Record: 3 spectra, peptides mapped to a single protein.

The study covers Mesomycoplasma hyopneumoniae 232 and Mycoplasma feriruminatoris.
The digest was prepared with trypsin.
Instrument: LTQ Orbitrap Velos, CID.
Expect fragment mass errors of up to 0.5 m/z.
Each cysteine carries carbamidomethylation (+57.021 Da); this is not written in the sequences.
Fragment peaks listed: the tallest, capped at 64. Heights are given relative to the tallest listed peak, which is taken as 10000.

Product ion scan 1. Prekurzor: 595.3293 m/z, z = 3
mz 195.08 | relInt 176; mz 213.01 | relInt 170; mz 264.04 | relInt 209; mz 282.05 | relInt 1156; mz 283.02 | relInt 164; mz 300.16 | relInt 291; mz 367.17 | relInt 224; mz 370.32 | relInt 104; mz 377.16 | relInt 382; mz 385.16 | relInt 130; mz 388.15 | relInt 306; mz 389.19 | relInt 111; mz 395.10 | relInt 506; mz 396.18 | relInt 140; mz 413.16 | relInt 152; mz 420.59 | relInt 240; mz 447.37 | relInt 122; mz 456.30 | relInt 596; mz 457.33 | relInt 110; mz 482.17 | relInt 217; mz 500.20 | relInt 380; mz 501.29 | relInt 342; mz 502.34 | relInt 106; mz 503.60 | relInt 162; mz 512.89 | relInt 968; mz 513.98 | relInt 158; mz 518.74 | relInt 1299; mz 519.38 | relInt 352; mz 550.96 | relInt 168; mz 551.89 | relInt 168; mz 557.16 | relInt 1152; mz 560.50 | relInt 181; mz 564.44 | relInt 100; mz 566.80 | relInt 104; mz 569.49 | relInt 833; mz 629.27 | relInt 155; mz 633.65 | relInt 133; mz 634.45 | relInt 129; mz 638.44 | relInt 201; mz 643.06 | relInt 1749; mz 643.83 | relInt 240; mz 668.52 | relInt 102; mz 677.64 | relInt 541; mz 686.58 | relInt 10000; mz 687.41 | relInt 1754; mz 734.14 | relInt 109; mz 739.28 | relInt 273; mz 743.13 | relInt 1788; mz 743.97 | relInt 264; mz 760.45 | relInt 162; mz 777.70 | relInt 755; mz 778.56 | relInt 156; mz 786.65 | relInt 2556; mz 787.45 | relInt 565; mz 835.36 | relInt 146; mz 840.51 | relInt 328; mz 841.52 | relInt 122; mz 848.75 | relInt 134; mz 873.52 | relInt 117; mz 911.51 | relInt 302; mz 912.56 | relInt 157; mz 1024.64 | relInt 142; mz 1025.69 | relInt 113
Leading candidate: DPSISFIIATTHLGVGR
Reliability: 0.99
Fragment ions:
mz 195.08 | relInt 176 | label n/a; mz 213.01 | relInt 170 | label n/a; mz 264.04 | relInt 209 | label n/a; mz 282.05 | relInt 1156 | label b3-H2O; mz 283.02 | relInt 164 | label n/a; mz 300.16 | relInt 291 | label b3; mz 367.17 | relInt 224 | label n/a; mz 370.32 | relInt 104 | label n/a; mz 377.16 | relInt 382 | label n/a; mz 385.16 | relInt 130 | label n/a; mz 388.15 | relInt 306 | label y4; mz 389.19 | relInt 111 | label y4 M+1; mz 395.10 | relInt 506 | label b4-H2O; mz 396.18 | relInt 140 | label b4-H2O M+1; mz 413.16 | relInt 152 | label n/a; mz 420.59 | relInt 240 | label y8++; mz 447.37 | relInt 122 | label n/a; mz 456.30 | relInt 596 | label y9++; mz 457.33 | relInt 110 | label n/a; mz 482.17 | relInt 217 | label b5-H2O; mz 500.20 | relInt 380 | label b5; mz 501.29 | relInt 342 | label n/a; mz 502.34 | relInt 106 | label n/a; mz 503.60 | relInt 162 | label n/a; mz 512.89 | relInt 968 | label y10++; mz 513.98 | relInt 158 | label n/a; mz 518.74 | relInt 1299 | label y15-H2O+++; mz 519.38 | relInt 352 | label n/a; mz 550.96 | relInt 168 | label n/a; mz 551.89 | relInt 168 | label n/a; mz 557.16 | relInt 1152 | label y16+++; mz 560.50 | relInt 181 | label n/a; mz 564.44 | relInt 100 | label n/a; mz 566.80 | relInt 104 | label n/a; mz 569.49 | relInt 833 | label y11++; mz 629.27 | relInt 155 | label n/a; mz 633.65 | relInt 133 | label n/a; mz 634.45 | relInt 129 | label n/a; mz 638.44 | relInt 201 | label y6; mz 643.06 | relInt 1749 | label y12++; mz 643.83 | relInt 240 | label n/a; mz 668.52 | relInt 102 | label n/a; mz 677.64 | relInt 541 | label n/a; mz 686.58 | relInt 10000 | label y13++; mz 687.41 | relInt 1754 | label n/a; mz 734.14 | relInt 109 | label n/a; mz 739.28 | relInt 273 | label y7; mz 743.13 | relInt 1788 | label y14++; mz 743.97 | relInt 264 | label n/a; mz 760.45 | relInt 162 | label n/a; mz 777.70 | relInt 755 | label n/a; mz 778.56 | relInt 156 | label n/a; mz 786.65 | relInt 2556 | label y15++; mz 787.45 | relInt 565 | label n/a; mz 835.36 | relInt 146 | label n/a; mz 840.51 | relInt 328 | label y8; mz 841.52 | relInt 122 | label y8 M+1; mz 848.75 | relInt 134 | label n/a; mz 873.52 | relInt 117 | label n/a; mz 911.51 | relInt 302 | label y9; mz 912.56 | relInt 157 | label y9 M+1; mz 1024.64 | relInt 142 | label n/a; mz 1025.69 | relInt 113 | label n/a

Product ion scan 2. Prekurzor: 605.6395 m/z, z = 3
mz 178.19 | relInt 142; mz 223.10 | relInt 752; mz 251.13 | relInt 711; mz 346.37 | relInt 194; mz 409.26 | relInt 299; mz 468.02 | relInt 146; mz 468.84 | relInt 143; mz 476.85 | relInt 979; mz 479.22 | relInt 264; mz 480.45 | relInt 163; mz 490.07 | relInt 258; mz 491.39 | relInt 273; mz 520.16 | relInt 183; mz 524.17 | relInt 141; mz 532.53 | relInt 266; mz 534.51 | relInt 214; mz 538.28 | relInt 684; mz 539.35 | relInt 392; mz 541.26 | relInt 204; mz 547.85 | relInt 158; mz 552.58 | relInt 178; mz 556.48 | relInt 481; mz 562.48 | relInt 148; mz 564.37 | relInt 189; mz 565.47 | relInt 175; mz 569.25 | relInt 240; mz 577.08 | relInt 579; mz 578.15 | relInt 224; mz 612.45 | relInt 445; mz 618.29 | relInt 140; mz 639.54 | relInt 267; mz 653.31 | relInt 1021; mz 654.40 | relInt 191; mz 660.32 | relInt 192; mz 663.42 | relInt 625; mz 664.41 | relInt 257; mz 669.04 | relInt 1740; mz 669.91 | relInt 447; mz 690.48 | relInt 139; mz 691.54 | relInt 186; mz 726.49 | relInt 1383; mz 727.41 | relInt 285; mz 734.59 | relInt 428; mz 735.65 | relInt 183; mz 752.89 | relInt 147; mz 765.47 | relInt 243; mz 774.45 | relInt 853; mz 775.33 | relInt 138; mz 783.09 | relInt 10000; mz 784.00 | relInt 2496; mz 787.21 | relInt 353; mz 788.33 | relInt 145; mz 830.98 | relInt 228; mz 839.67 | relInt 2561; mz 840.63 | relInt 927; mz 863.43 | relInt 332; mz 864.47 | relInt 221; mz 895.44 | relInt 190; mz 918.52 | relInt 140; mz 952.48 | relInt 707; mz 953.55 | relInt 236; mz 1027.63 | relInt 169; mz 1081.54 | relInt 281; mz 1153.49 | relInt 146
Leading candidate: HILDLAAEGNKDEFSR
Reliability: 0.99
Fragment ions:
mz 178.19 | relInt 142 | label n/a; mz 223.10 | relInt 752 | label a2; mz 251.13 | relInt 711 | label b2; mz 346.37 | relInt 194 | label n/a; mz 409.26 | relInt 299 | label y3; mz 468.02 | relInt 146 | label n/a; mz 468.84 | relInt 143 | label n/a; mz 476.85 | relInt 979 | label y8++; mz 479.22 | relInt 264 | label b4; mz 480.45 | relInt 163 | label n/a; mz 490.07 | relInt 258 | label n/a; mz 491.39 | relInt 273 | label n/a; mz 520.16 | relInt 183 | label n/a; mz 524.17 | relInt 141 | label n/a; mz 532.53 | relInt 266 | label n/a; mz 534.51 | relInt 214 | label n/a; mz 538.28 | relInt 684 | label y4; mz 539.35 | relInt 392 | label n/a; mz 541.26 | relInt 204 | label y9++; mz 547.85 | relInt 158 | label n/a; mz 552.58 | relInt 178 | label n/a; mz 556.48 | relInt 481 | label n/a; mz 562.48 | relInt 148 | label n/a; mz 564.37 | relInt 189 | label n/a; mz 565.47 | relInt 175 | label n/a; mz 569.25 | relInt 240 | label n/a; mz 577.08 | relInt 579 | label y10++; mz 578.15 | relInt 224 | label n/a; mz 612.45 | relInt 445 | label y11++; mz 618.29 | relInt 140 | label n/a; mz 639.54 | relInt 267 | label b12++; mz 653.31 | relInt 1021 | label y5; mz 654.40 | relInt 191 | label y5 M+1; mz 660.32 | relInt 192 | label n/a; mz 663.42 | relInt 625 | label b6; mz 664.41 | relInt 257 | label b6 M+1; mz 669.04 | relInt 1740 | label y12++; mz 669.91 | relInt 447 | label n/a; mz 690.48 | relInt 139 | label n/a; mz 691.54 | relInt 186 | label n/a; mz 726.49 | relInt 1383 | label y13++; mz 727.41 | relInt 285 | label n/a; mz 734.59 | relInt 428 | label b7; mz 735.65 | relInt 183 | label b7 M+1; mz 752.89 | relInt 147 | label n/a; mz 765.47 | relInt 243 | label n/a; mz 774.45 | relInt 853 | label n/a; mz 775.33 | relInt 138 | label n/a; mz 783.09 | relInt 10000 | label y14++; mz 784.00 | relInt 2496 | label n/a; mz 787.21 | relInt 353 | label n/a; mz 788.33 | relInt 145 | label n/a; mz 830.98 | relInt 228 | label n/a; mz 839.67 | relInt 2561 | label y15++; mz 840.63 | relInt 927 | label n/a; mz 863.43 | relInt 332 | label b8; mz 864.47 | relInt 221 | label b8 M+1; mz 895.44 | relInt 190 | label n/a; mz 918.52 | relInt 140 | label n/a; mz 952.48 | relInt 707 | label y8; mz 953.55 | relInt 236 | label y8 M+1; mz 1027.63 | relInt 169 | label n/a; mz 1081.54 | relInt 281 | label y9; mz 1153.49 | relInt 146 | label n/a

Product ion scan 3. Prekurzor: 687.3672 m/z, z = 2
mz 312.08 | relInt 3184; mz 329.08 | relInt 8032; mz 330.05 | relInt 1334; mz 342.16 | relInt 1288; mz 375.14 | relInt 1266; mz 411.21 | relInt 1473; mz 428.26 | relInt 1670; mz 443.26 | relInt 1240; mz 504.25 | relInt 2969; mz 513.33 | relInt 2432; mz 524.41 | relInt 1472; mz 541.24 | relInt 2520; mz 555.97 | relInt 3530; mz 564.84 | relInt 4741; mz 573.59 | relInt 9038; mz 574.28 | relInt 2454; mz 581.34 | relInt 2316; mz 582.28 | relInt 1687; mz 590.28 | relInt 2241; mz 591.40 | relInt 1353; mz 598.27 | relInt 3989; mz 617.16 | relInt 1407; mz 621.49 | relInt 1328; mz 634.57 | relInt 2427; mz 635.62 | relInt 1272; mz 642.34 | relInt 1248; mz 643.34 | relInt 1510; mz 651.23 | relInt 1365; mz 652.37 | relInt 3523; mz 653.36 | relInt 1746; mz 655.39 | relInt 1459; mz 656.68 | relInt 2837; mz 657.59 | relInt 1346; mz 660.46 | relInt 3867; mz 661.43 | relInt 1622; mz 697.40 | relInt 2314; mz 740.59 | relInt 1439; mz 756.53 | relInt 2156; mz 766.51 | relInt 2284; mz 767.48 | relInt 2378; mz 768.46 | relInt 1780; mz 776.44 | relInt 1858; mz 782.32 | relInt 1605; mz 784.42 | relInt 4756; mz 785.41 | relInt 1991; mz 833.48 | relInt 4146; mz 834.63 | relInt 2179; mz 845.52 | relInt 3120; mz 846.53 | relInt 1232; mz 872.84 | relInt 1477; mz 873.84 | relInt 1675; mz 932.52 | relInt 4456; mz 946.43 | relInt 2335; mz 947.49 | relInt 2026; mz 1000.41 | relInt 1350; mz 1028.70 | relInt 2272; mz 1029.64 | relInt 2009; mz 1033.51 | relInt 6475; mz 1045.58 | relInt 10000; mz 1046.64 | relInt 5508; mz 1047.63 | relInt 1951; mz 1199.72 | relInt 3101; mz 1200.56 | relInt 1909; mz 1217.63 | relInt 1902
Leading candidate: RGDVLGVSPFGNR
Reliability: 0.99
Fragment ions:
mz 312.08 | relInt 3184 | label b3-NH3; mz 329.08 | relInt 8032 | label b3; mz 330.05 | relInt 1334 | label n/a; mz 342.16 | relInt 1288 | label n/a; mz 375.14 | relInt 1266 | label n/a; mz 411.21 | relInt 1473 | label b4-NH3; mz 428.26 | relInt 1670 | label b4; mz 443.26 | relInt 1240 | label n/a; mz 504.25 | relInt 2969 | label n/a; mz 513.33 | relInt 2432 | label a5; mz 524.41 | relInt 1472 | label n/a; mz 541.24 | relInt 2520 | label b5; mz 555.97 | relInt 3530 | label n/a; mz 564.84 | relInt 4741 | label n/a; mz 573.59 | relInt 9038 | label n/a; mz 574.28 | relInt 2454 | label n/a; mz 581.34 | relInt 2316 | label n/a; mz 582.28 | relInt 1687 | label n/a; mz 590.28 | relInt 2241 | label y5; mz 591.40 | relInt 1353 | label n/a; mz 598.27 | relInt 3989 | label b6; mz 617.16 | relInt 1407 | label n/a; mz 621.49 | relInt 1328 | label n/a; mz 634.57 | relInt 2427 | label n/a; mz 635.62 | relInt 1272 | label n/a; mz 642.34 | relInt 1248 | label n/a; mz 643.34 | relInt 1510 | label n/a; mz 651.23 | relInt 1365 | label n/a; mz 652.37 | relInt 3523 | label n/a; mz 653.36 | relInt 1746 | label n/a; mz 655.39 | relInt 1459 | label n/a; mz 656.68 | relInt 2837 | label n/a; mz 657.59 | relInt 1346 | label n/a; mz 660.46 | relInt 3867 | label n/a; mz 661.43 | relInt 1622 | label n/a; mz 697.40 | relInt 2314 | label b7; mz 740.59 | relInt 1439 | label n/a; mz 756.53 | relInt 2156 | label n/a; mz 766.51 | relInt 2284 | label n/a; mz 767.48 | relInt 2378 | label n/a; mz 768.46 | relInt 1780 | label n/a; mz 776.44 | relInt 1858 | label y7; mz 782.32 | relInt 1605 | label n/a; mz 784.42 | relInt 4756 | label b8; mz 785.41 | relInt 1991 | label b8 M+1; mz 833.48 | relInt 4146 | label y8; mz 834.63 | relInt 2179 | label y8 M+1; mz 845.52 | relInt 3120 | label n/a; mz 846.53 | relInt 1232 | label n/a; mz 872.84 | relInt 1477 | label n/a; mz 873.84 | relInt 1675 | label n/a; mz 932.52 | relInt 4456 | label n/a; mz 946.43 | relInt 2335 | label y9; mz 947.49 | relInt 2026 | label n/a; mz 1000.41 | relInt 1350 | label n/a; mz 1028.70 | relInt 2272 | label n/a; mz 1029.64 | relInt 2009 | label n/a; mz 1033.51 | relInt 6475 | label n/a; mz 1045.58 | relInt 10000 | label y10; mz 1046.64 | relInt 5508 | label y10 M+1; mz 1047.63 | relInt 1951 | label n/a; mz 1199.72 | relInt 3101 | label b12; mz 1200.56 | relInt 1909 | label n/a; mz 1217.63 | relInt 1902 | label y12

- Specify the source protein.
  5'-nucleotidase (ushA, Q5ZZQ6, Mesomycoplasma hyopneumoniae).

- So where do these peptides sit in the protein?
  HILDLAAEGNKDEFSR (217-232), DPSISFIIATTHLGVGR (330-346), RGDVLGVSPFGNR (536-548).

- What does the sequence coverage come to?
  Coverage = 46/714 residues = 6%.